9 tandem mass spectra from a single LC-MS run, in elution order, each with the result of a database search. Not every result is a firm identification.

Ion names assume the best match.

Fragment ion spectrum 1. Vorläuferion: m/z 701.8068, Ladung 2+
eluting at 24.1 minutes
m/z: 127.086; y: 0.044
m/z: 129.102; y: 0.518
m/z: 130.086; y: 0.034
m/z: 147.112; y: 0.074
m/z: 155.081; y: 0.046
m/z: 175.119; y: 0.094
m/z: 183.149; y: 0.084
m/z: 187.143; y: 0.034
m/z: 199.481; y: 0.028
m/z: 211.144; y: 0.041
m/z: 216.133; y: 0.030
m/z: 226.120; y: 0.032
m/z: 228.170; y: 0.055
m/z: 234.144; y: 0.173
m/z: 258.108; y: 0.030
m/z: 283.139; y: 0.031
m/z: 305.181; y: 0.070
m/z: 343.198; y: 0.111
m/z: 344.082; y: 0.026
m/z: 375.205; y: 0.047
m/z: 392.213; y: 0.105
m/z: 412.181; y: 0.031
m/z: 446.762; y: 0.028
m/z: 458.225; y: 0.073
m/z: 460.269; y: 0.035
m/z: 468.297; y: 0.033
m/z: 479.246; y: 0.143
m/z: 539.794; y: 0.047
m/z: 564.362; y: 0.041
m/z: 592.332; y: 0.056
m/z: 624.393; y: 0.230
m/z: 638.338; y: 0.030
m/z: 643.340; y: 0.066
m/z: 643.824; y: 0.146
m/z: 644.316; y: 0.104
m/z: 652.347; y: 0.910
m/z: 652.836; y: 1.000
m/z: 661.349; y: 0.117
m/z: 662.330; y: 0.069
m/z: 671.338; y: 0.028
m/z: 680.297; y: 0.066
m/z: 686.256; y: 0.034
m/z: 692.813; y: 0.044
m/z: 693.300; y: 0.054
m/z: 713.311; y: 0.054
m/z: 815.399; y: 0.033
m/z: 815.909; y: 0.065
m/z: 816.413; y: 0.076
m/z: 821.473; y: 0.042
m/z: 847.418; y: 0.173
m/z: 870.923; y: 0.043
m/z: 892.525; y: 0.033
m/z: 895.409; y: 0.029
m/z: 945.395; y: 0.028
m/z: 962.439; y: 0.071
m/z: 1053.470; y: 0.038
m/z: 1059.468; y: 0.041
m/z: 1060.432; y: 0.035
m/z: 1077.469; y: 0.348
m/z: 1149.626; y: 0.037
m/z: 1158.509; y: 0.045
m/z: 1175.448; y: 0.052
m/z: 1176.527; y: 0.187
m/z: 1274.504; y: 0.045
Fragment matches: 147.112 y1+ | 234.144 y2+ | 305.181 y3+ | 392.213 y4+ | 479.246 y5+ | 592.332 y6+ | 945.395 y9+ | 1060.432 y10+ | 1175.448 y11+ | 1274.504 y12+ | 228.170 b2+ | 343.198 b3+ | 458.225 b4+ | 129.102 y1-H2O+ | 130.086 y1-NH3+ | 216.133 y2-H2O+ | 847.418 y9-H3PO4+ | 962.439 y10-H3PO4+ | 1077.469 y11-H3PO4+ | 1176.527 y12-H3PO4+ | 211.144 b2-NH3+ | 713.311 b7-H3PO4+ | 692.813 parent-H2O++ | 693.300 parent-NH3++
Plausible peptides: {"KVDDGS[Phospho]ELSSASK": "95%"}
Modified residues: phosphorylation on S6
Elemental formula: C53H92N15O27P
Mass error: -2.4 ppm
Share of listed intensity explained: 39%
Measured neutral mass: 1401.599 Da
Order not shown by the fragments: G5-E7

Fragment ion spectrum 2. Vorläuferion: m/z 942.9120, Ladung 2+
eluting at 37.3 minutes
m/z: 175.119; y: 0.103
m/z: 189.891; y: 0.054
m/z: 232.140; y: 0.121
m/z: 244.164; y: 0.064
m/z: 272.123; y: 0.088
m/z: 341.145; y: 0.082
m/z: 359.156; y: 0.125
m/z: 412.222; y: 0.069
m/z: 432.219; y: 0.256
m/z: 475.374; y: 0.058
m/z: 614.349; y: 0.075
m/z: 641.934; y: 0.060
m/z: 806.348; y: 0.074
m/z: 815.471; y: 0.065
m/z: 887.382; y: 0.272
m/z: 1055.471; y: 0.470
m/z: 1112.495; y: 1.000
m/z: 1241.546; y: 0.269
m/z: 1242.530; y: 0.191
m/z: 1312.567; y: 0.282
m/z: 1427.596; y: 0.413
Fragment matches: 175.119 y1+ | 232.140 y2+ | 432.219 y4+ | 887.382 y9+ | 1112.495 y12+ | 1241.546 y13+ | 1312.567 y14+ | 1427.596 y15+ | 272.123 b3+ | 359.156 b4+ | 1055.471 b12+ | 341.145 b4-H2O+
Plausible peptides: {"VGDSVDAEGPAGD[Dehydrated]SVDAEGR": "35%", "VGDSVDAEGPAGDSVD[Dehydrated]AEGR": "35%", "VGDSVDAEGPAGDS[Dehydrated]VDAEGR": "15%"}
Same sequence; the site is what is uncertain.
Measured neutral mass: 1883.809 Da

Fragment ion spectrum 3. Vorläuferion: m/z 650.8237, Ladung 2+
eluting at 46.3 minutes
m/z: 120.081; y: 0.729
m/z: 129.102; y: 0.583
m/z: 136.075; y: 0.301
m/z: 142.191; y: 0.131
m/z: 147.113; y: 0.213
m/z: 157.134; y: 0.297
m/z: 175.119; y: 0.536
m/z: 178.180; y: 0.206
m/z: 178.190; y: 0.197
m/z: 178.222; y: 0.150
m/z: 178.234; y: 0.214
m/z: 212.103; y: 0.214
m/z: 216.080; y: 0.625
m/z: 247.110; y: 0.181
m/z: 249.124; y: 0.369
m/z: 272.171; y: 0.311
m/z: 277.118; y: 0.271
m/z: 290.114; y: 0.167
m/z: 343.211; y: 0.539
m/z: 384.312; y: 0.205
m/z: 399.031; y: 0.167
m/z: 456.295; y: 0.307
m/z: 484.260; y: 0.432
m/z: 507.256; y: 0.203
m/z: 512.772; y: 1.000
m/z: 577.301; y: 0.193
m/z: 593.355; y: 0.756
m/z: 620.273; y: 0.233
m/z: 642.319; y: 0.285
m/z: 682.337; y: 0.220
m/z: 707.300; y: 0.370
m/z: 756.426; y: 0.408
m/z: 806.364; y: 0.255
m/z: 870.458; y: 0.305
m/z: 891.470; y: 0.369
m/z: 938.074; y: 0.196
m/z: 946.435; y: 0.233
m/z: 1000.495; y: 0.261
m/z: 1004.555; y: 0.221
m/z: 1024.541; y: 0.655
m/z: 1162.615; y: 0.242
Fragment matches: 175.119 y1+ | 272.171 y2+ | 343.211 y3+ | 456.295 y4+ | 593.355 y5+ | 756.426 y6+ | 870.458 y7+ | 484.260 y8++ | 1024.541 y9+ | 512.772 y9++ | 577.301 y10++ | 277.118 b2+ | 249.124 a2+ | 642.319 parent-NH3++ | 212.103 int(PN) | 120.081 immonium F | 136.075 immonium Y
Plausible peptides: {"FEGPNYHIAPR": "99%"}
Modified residues: none
Elemental formula: C60H85N17O16
Mass error: -2.4 ppm
Share of listed intensity explained: 55%
Measured neutral mass: 1299.633 Da
Order not shown by the fragments: none

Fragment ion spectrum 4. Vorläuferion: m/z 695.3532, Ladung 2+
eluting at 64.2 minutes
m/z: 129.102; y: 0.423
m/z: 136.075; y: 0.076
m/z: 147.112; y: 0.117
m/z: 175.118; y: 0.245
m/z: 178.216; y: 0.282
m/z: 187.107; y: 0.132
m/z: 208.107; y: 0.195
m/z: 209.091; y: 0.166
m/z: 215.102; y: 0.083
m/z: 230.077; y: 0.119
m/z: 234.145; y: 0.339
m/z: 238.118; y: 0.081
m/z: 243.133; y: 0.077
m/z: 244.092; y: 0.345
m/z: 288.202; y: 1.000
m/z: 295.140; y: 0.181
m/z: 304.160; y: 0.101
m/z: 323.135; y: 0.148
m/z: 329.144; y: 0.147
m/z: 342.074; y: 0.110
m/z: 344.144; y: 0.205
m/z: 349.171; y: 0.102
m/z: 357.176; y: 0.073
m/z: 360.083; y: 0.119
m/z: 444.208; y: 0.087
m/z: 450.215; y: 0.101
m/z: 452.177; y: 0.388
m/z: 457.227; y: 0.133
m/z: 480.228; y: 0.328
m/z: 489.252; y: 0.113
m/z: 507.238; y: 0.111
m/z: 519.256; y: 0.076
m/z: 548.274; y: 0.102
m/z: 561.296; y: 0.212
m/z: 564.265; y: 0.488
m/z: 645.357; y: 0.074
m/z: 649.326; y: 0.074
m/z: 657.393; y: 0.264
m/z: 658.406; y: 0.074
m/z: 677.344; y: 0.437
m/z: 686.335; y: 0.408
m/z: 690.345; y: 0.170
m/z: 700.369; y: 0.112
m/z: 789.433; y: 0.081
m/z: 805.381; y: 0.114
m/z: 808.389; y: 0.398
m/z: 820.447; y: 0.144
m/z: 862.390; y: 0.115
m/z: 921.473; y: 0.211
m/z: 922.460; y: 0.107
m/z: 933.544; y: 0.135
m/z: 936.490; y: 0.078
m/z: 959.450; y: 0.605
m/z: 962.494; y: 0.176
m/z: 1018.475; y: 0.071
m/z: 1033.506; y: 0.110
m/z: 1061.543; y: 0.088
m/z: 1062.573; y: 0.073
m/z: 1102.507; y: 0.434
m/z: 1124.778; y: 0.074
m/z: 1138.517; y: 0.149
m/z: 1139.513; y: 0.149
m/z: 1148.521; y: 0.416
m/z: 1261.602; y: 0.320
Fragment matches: 175.118 y1+ | 288.202 y2+ | 561.296 y5+ | 690.345 y6+ | 936.490 y8+ | 1033.506 y9+ | 1148.521 y10+ | 1261.602 y11+ | 700.369 b6+ | 1102.507 b10+ | 457.227 b8-NH3++ | 686.335 parent-H2O++
Plausible peptides: {"KLDD[Dehydrated]FVETGDIR": "80%", "KLD[Dehydrated]DFVETGDIR": "10%"}
Same sequence; the site is what is uncertain.
Measured neutral mass: 1388.692 Da

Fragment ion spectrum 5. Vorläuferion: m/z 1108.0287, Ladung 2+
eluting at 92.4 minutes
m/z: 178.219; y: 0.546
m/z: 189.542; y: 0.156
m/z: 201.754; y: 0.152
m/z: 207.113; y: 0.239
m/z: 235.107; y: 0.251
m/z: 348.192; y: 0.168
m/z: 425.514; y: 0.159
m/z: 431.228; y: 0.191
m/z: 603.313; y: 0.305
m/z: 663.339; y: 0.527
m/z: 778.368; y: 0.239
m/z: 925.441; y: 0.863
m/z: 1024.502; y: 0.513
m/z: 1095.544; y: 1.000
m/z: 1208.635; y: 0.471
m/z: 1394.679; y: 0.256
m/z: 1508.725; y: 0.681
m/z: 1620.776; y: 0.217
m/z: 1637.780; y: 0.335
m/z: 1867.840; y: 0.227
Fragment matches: 663.339 y6+ | 778.368 y7+ | 925.441 y8+ | 1024.502 y9+ | 1095.544 y10+ | 1208.635 y11+ | 1508.725 y14+ | 1637.780 y15+ | 1867.840 y17+ | 235.107 b2+ | 348.192 b3+ | 1620.776 y15-NH3+ | 431.228 b4-H2O+ | 207.113 a2+
Plausible peptides: {"AYLTEEN[Deamidated]GQIAVFDATNTTR": "55%", "AYLTEENGQ[Deamidated]IAVFDATNTTR": "40%"}
Same sequence; the site is what is uncertain.
Measured neutral mass: 2214.043 Da

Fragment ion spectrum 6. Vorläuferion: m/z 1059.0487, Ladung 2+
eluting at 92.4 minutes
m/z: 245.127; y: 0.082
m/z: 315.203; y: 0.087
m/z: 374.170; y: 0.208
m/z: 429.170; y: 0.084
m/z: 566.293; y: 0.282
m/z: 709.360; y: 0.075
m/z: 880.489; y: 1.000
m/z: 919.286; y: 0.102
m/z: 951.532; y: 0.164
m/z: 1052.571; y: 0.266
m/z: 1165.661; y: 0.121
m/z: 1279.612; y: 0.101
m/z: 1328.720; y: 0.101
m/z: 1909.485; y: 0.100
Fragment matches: 315.203 y3+ | 880.489 y10+ | 951.532 y11+ | 1052.571 y12+ | 1165.661 y13+ | 1328.720 y14+ | 245.127 int(PF) | 374.170 int(PFE)
Plausible peptides: {"LSQPFESYITAPPGTAAAPAK": "90%"}
Modified residues: none
Elemental formula: C97H149N23O30
Mass error: -0.6 ppm
Share of listed intensity explained: 73%
Measured neutral mass: 2116.083 Da
Order not shown by the fragments: L1-S7, P12-A18, P19-K21

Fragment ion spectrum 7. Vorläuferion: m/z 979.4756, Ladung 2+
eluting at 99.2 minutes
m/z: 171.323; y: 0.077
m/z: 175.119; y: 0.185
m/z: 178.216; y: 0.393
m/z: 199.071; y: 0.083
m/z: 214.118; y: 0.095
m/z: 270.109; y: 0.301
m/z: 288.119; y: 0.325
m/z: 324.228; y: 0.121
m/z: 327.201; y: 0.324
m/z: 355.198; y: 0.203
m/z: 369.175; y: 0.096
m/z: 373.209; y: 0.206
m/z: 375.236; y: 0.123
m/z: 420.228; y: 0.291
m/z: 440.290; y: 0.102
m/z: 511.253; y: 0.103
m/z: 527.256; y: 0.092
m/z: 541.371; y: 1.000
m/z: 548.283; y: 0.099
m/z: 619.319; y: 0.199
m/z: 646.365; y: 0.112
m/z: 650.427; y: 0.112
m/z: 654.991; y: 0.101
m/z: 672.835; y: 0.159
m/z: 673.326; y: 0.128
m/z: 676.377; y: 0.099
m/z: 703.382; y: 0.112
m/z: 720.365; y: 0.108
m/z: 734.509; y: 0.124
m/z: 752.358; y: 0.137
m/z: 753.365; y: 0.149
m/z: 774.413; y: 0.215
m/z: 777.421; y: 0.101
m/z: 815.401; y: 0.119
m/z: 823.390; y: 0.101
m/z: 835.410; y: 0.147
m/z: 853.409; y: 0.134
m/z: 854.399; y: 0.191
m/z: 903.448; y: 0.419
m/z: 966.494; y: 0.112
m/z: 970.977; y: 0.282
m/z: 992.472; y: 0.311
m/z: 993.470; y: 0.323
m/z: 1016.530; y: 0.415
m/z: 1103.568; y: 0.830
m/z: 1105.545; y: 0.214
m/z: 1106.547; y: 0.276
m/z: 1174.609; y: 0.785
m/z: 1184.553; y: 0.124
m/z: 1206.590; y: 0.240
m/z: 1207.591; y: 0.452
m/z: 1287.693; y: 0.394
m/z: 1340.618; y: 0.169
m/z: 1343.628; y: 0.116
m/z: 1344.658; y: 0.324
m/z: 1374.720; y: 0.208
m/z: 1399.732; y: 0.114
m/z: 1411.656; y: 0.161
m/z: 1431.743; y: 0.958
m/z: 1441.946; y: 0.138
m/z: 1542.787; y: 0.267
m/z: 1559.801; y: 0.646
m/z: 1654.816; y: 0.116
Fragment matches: 420.228 y3+ | 548.283 y4+ | 619.319 y5+ | 992.472 y9+ | 1105.545 y10+ | 1206.590 y11+ | 752.358 b7+ | 853.409 b8+ | 966.494 b9+ | 720.365 y13-NH3++ | 369.175 b4-H2O+ | 835.410 b8-H2O+ | 970.977 parent-NH3++ | 993.470 y9+ 13C | 1106.547 y10+ 13C
Plausible peptides: {"LSEGDIHTLGC[Carbamidomethyl]GVAQC[Carbamidomethyl]LK": "90%"}
Modified residues: carbamidomethylation on C11 and carbamidomethylation on C16
Elemental formula: C81H136N24O28S2
Mass error: -1.6 ppm
Share of listed intensity explained: 20%
Measured neutral mass: 1956.937 Da
Order not shown by the fragments: L1-H7, G10-V13, C16-K18

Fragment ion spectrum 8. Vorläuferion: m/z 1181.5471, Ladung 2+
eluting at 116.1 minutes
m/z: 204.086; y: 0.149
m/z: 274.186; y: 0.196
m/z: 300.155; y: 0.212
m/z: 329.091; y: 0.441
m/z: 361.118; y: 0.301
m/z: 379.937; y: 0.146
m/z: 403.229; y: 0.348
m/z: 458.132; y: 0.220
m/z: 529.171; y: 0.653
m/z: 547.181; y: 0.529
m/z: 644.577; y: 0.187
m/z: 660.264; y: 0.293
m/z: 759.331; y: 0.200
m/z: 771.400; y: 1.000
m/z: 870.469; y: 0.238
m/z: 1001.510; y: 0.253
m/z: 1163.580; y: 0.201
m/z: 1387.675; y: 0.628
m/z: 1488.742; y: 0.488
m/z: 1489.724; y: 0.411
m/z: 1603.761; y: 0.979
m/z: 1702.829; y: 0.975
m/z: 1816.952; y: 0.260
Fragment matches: 274.186 y2+ | 403.229 y3+ | 771.400 y7+ | 870.469 y8+ | 1001.510 y9+ | 1387.675 y13+ | 1488.742 y14+ | 1603.761 y15+ | 1702.829 y16+ | 547.181 b5+ | 660.264 b6+ | 759.331 b7+ | 329.091 b3-H2O+ | 458.132 b4-H2O+ | 529.171 b5-H2O+ | 361.118 int(C[Carbamidomethyl]EA)
Plausible peptides: {"EGC[Carbamidomethyl]EAIVDTGTS[Formyl]LMVGPVDEVR": "25%", "EGC[Carbamidomethyl]EAIVDTGT[Formyl]SLMVGPVDEVR": "10%"}
Same sequence; the site is what is uncertain.
Measured neutral mass: 2361.080 Da

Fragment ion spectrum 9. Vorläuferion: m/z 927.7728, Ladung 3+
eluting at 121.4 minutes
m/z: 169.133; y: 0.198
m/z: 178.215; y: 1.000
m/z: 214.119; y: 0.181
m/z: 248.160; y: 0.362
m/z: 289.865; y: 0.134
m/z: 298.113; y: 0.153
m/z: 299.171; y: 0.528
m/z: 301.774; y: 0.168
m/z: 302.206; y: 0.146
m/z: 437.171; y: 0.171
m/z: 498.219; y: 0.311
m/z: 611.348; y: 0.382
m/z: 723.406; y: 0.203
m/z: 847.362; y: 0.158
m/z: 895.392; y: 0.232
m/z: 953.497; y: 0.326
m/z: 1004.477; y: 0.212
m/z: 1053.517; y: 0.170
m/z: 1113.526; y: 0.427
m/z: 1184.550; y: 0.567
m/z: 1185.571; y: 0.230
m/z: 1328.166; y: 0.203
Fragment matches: 248.160 y2+ | 723.406 y6+ | 953.497 y8+ | 1113.526 y9+ | 1184.550 y10+ | 299.171 b3+ | 611.348 b6+ | 214.119 int(VN) | 498.219 int(PVGED)
Plausible peptides: {"NALVNVYPVGEDYYAC[Carbamidomethyl]TETNFITK": "90%"}
Modified residues: carbamidomethylation on C16
Elemental formula: C125H185N29O41S
Mass error: -1.4 ppm
Share of listed intensity explained: 51%
Measured neutral mass: 2780.297 Da
Order not shown by the fragments: N1-L3, V4-V6, Y7-Y14, T17-E18, T19-I22, T23-K24

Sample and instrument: The sample was prepared from Homo sapiens. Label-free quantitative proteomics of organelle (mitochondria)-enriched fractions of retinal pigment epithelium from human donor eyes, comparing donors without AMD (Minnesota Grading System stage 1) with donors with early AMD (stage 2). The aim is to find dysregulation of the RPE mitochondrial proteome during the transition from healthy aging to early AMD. Sample conditions: material: retinal pigment epithelium, organelle-enriched fraction; clinical group: no AMD (Minnesota Grading System stage 1). Digestion protease: trypsin. The spectra were recorded on Orbitrap Fusion Lumos.